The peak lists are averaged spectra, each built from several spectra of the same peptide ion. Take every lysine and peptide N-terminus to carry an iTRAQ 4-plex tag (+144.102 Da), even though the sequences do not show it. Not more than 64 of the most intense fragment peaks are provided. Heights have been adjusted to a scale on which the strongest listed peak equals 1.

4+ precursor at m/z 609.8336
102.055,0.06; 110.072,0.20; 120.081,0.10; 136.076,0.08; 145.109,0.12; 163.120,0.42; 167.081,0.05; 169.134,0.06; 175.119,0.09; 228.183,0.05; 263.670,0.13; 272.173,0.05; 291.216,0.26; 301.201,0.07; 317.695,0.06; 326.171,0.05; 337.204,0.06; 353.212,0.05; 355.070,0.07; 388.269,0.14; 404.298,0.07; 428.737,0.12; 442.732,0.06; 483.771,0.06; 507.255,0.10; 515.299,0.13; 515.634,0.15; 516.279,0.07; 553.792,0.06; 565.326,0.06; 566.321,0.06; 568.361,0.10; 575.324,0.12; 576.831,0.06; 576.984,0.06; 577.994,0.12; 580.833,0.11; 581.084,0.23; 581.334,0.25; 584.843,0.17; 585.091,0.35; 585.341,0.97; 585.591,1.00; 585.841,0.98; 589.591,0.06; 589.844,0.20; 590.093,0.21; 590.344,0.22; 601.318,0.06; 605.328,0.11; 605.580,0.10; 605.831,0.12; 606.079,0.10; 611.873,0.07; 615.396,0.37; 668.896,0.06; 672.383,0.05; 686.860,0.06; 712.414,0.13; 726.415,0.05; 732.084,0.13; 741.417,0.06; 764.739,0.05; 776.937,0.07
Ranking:
* RRS[Phospho]FLESNSFTKPNLK (99%)
Mods: phosphorylation on S3
Chemical formula: C97[13C]9H175N29[15N]3O31P
Theoretical neutral mass: 2435.3052 Da
Share of listed intensity explained: 52%
What each peak is: imm. E 102.06, imm. F 120.08, intact tag 145.11, b3-H3PO4(2+) 263.67, y1 291.22, b4-H3PO4(2+) 337.20, y2 404.30, b5(2+) 442.73, b6(2+) 507.26, y7(2+) 568.36, precursor-H3PO4(4+) 585.34, precursor-H3PO4(4+) iso1 585.59, precursor-H3PO4(4+) iso2 585.84, precursor-H2O(4+) 605.33, precursor-NH3(4+) 605.58, precursor-NH3(4+) iso1 605.83, precursor-NH3(4+) iso2 606.08, y8(2+) 611.87, y4 615.40, y9(2+) 668.90, y10(2+) 712.41, y11(2+) 776.94

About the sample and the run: Sample from Mus musculus. Precursors were fragmented using HCD.